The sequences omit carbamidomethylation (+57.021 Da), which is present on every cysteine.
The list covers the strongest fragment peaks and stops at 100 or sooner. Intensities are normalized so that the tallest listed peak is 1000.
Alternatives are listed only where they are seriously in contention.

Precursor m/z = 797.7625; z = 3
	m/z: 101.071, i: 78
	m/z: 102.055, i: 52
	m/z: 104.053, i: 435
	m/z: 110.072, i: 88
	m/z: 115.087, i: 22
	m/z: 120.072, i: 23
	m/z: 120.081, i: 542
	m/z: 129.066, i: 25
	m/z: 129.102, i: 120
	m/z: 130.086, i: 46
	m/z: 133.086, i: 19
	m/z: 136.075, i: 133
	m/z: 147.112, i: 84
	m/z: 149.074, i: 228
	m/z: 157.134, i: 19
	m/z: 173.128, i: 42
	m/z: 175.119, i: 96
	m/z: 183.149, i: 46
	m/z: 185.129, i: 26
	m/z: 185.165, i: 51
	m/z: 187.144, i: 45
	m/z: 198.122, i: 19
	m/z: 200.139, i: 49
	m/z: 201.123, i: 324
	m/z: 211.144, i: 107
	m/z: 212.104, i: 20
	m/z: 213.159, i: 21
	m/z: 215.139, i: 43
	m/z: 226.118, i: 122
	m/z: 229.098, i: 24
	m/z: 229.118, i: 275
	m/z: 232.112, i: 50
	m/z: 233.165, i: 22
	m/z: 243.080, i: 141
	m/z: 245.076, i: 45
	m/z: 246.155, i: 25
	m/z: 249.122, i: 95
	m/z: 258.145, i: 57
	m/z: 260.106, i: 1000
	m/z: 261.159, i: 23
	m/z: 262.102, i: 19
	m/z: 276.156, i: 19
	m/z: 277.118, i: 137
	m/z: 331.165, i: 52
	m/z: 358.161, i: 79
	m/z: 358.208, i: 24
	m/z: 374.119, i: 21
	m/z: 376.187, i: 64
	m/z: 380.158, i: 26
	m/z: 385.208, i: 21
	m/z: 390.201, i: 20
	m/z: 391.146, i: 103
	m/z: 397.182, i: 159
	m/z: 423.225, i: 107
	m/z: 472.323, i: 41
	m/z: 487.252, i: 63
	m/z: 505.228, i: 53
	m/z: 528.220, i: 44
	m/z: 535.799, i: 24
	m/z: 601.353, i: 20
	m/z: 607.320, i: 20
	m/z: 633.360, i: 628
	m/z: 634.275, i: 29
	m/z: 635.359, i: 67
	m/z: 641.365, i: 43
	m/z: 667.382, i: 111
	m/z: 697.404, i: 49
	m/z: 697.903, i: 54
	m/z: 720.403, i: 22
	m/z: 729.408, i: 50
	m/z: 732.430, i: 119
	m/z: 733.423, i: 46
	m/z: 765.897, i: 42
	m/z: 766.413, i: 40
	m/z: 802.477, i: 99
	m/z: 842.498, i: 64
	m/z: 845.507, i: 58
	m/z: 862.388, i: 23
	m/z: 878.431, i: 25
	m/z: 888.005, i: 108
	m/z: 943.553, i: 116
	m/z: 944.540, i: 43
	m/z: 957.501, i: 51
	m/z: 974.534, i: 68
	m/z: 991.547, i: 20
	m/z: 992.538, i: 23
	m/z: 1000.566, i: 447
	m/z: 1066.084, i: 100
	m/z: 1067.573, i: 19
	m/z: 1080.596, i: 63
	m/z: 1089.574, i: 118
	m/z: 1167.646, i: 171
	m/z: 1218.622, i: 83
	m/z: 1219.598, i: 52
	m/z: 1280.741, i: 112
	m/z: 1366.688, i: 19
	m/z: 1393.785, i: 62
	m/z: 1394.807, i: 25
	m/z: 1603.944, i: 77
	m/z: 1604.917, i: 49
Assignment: MQMPQGNPLLLSHTLQELLAR selected as M+1
P(correct): 90%
Modified residues: none; Explained intensity: 42%; Source protein: Sorting nexin-8 (SNX8, Q9Y5X2); Location: 54-74; Precursor neutral mass: 2390.266 Da (M+1 peak); Order taken from the database: M1-Q2, P4-Q5, G6-N7, P8-L9, S12-H13, L15-E17
Peaks accounted for: immonium Q = 101.071, immonium E = 102.055, immonium M = 104.053, immonium H = 110.072, y1 = 175.119, a2 = 232.112, b2-NH3 = 243.080, y2 = 246.155, b2 = 260.106, b3-NH3 = 374.119, b3 = 391.146, int. PQGN = 397.182, y4 = 472.323, int. PQGNPL = 607.320, y18^3+ = 667.382, y12^2+ = 697.404, y12^2+ isotope = 697.903, y14^2+ = 802.477, y7 = 842.498, y16^2+ = 888.005, y8 = 943.553, y18-H2O^2+ = 991.547, y18^2+ = 1000.566, y19^2+ = 1066.084, y10 = 1167.646, y11 = 1280.741, y14 = 1603.944

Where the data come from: Sampled organism(s): Homo sapiens. Conditions of this sample: strain: primary erythroid progenitor (CFU-E) cells; material: whole cell lysate; clinical group: healthy donor; treatment: unstimulated, growth factor deprived; method: label-free LC-MS/MS, Q Exactive. Digestion enzyme: trypsin. Fragmentation by HCD.